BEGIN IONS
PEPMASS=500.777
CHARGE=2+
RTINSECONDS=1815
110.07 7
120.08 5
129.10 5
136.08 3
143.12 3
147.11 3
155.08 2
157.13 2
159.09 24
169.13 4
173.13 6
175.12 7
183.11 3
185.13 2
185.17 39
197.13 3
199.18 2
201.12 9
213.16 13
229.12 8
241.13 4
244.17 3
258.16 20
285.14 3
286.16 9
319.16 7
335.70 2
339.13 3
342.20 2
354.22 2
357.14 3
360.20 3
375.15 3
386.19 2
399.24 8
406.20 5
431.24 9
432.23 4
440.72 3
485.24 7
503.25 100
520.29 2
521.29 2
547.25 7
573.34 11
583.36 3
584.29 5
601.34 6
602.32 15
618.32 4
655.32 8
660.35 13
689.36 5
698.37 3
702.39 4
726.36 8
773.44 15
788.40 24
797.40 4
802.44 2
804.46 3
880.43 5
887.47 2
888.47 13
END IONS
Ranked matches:
1. LVWVPSD[Carbamidomethyl]K	highly likely
PTMs: carbamidomethylation on D7
Formula: C47H73N11O13
Cleavages seen: 7 of 7
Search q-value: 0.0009
Protein's organism: Homo sapiens
Observed mass: 999.539 Da
Order not fixed by the main ion series: none
Ions assigned:
| m/z | ion |
|---|---|
| 503.25 | y4 |
| 185.17 | a2 |
| 159.09 | imm. W |
| 788.40 | y6 |
| 258.16 | internal VW-CO |
| 602.32 | y5 |
| 213.16 | b2 |
| 286.16 | internal VW |
| 399.24 | b3 |
| 319.16 | y2 |
| 485.24 | y4-H2O |
| 406.20 | y3 |
| 129.10 | y1-H2O |
| 169.13 | internal VP-CO |
| 339.13 | internal PSD[Carbamidomethyl]-H2O |
| 357.14 | internal PSD[Carbamidomethyl] |
| 147.11 | y1 |
| 197.13 | internal VP |
| 386.19 | y6-NH3²⁺ |
| 887.47 | y7 |

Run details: The sample is from Homo sapiens. Sample details: strain: HEK-293T; material: cells; genotype: Flag empty vector; treatment: anti-Flag immunoprecipitation; time: 48 h after transfection; extract: Flag M2-agarose pull-down, SDS-PAGE. The peptides come from proteins digested with trypsin. MS2 spectra: HCD, acquired on Orbitrap Fusion Lumos.